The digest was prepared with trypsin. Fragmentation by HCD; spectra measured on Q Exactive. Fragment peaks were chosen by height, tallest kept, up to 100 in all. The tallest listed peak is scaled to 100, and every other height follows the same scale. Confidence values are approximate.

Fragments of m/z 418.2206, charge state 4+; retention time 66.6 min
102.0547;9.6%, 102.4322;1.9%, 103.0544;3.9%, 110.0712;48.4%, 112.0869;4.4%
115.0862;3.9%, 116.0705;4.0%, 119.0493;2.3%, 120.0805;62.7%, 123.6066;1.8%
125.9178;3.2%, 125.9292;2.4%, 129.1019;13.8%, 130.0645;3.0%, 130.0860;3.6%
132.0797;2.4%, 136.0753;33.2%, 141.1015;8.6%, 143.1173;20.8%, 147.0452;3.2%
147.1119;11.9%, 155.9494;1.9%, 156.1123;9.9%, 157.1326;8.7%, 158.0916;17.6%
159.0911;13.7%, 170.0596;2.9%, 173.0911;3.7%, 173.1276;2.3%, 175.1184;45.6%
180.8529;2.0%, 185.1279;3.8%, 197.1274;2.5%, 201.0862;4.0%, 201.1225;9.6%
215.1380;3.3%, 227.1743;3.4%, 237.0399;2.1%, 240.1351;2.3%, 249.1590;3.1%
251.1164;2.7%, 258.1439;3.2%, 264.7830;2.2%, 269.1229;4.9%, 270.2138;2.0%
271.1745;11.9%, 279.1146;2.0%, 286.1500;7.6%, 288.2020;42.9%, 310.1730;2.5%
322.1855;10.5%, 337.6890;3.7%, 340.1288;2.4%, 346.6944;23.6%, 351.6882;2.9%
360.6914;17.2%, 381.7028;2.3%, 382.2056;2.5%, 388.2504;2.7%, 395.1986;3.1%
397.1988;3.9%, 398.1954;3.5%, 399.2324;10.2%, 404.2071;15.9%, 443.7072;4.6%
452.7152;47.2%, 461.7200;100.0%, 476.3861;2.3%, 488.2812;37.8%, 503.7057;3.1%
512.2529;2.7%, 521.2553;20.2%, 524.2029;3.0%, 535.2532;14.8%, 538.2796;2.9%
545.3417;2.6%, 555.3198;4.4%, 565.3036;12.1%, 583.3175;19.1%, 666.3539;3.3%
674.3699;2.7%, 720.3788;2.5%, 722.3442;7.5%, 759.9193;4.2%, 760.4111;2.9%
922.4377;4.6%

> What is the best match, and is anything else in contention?
ERLPSHSDFLAELR (confidence 0.99)

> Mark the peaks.
175.1184  y1
288.2020  y2
488.2812  y4
286.1500  b2
399.2324  b3
583.3175  b5
720.3788  b6
360.6914  b6^2
404.2071  b7^2
922.4377  b8
461.7200  b8^2
535.2532  b9^2
158.0916  y1-17
271.1745  y2-17
269.1229  b2-17
382.2056  b3-17
240.1351  b4-17^2
565.3036  b5-18
351.6882  b6-18^2
395.1986  b7-18^2
452.7152  b8-18^2
102.0547  a1
555.3198  a5
157.1326  int. LA-28
173.0911  int. AE-28
185.1279  int. LA
201.0862  int. AE
110.0712  Imm-H
112.0869  Imm-R-17
120.0805  Imm-F